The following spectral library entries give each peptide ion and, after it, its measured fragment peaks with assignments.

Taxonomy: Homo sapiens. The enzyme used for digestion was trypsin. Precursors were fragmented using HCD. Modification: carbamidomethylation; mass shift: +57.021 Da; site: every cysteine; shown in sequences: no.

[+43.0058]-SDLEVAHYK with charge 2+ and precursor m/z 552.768
746.3825[100] y6
617.3400[79] y5
518.2717[54] y4
228.0613[54] b2-H2O
447.2346[44] y3
310.1757[35] y2
859.4671[29] y7
359.1553[25] b3
113.0348[24]
110.0715[24] Imm-H
974.4919[23] y8
201.1232[23] int. DL-CO
728.3708[21] y6-H2O
147.1125[20] y1
308.1714[20] int. VAH
331.1606[17] a3
203.0661[16]
243.1337[16] int. LE
129.1022[16] y1-H2O
185.0555[16]
131.0452[15] b1
488.1983[14] b4
437.2136[14] int. EVAH
301.1292[13] int. HY
103.0506[12] a1
209.1031[12] int. AH
600.2764[11]
120.0808[11]
246.0721[11] b2
130.0863[11] y1-NH3
229.1183[10] int. DL
175.0714[10]
372.1654[10] int. AHY
316.1504[10]
470.2614[9]
215.1389[9] int. LE-CO
430.2373[9] y7²⁺
531.2662[9]
445.1916[9]
192.7809[8]
157.0605[8]
192.7921[8]
471.2325[8] int. VAHY
419.2027[7]
358.1601[7] int. DLE
136.0757[7] Imm-Y
342.1291[6]
102.0553[6] Imm-E
550.2969[6]
487.7502[6] y8²⁺
409.2183[5]
587.2661[5] b5
175.1189[4]
544.2576[4] prec-NH3²⁺
572.2814[4]
483.2359[4]
364.6900[4] y6-H2O²⁺
208.1074[4]
314.1337[4]
127.0867[4]
181.1081[4] int. AH-CO
345.2131[4]
618.2894[3]
665.3260[2]
Estimated probability: 0.99

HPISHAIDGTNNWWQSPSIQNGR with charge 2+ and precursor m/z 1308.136
1299.6228[100] prec-NH3²⁺
1299.1315[52] prec-H2O²⁺
330.1918[28] b3-H2O
1744.8077[19] y15
235.1186[17] b2
771.4090[16] y7
871.4383[15] b8
853.4294[13] b8-H2O
1239.6027[13] y22²⁺
858.4401[12] y8
1290.6177[9]
1172.5775[9] y10
986.4991[8] y9
110.0714[7] Imm-H
1191.0657[7] y21²⁺
474.2410[6] y4
348.2038[6] b3
435.2337[6] b4
756.4186[5] b7
734.3776[5]
643.3324[5] b6
1860.8673[4]
859.4566[4]
1290.1272[4]
2269.0291[4]
1135.0306[4]
2267.9744[4]
1659.8784[4]
572.2919[3] b5
1859.8121[3] y16
417.2231[3] b4-H2O
554.2815[3] b5-H2O
1231.0728[3] y22-NH3²⁺
2044.9038[3]
1972.9095[3] y17
506.2703[3] int. PISHA
1182.5499[3] y21-NH3²⁺
637.3291[3]
1386.7319[3]
1151.5991[3]
175.1189[3] y1
232.1404[2] y2
1653.8596[2]
830.4537[2]
2269.9934[2]
619.3563[2] int. PISHAI
204.0871[2]
1126.5367[2] b11-NH3
365.1926[2]
1663.8948[2]
1358.6512[2] y11
138.0552[2]
437.2112[2] int. HAID
1443.6499[2] b13
1146.0874[2]
738.4059[2] b7-H2O
225.0984[1] int. SH
827.4427[1]
1587.7291[1]
2043.9359[1] y18
346.1816[1] y3
1758.8157[1]
625.3181[1] b6-H2O
524.2475[1]
Estimated probability: 0.90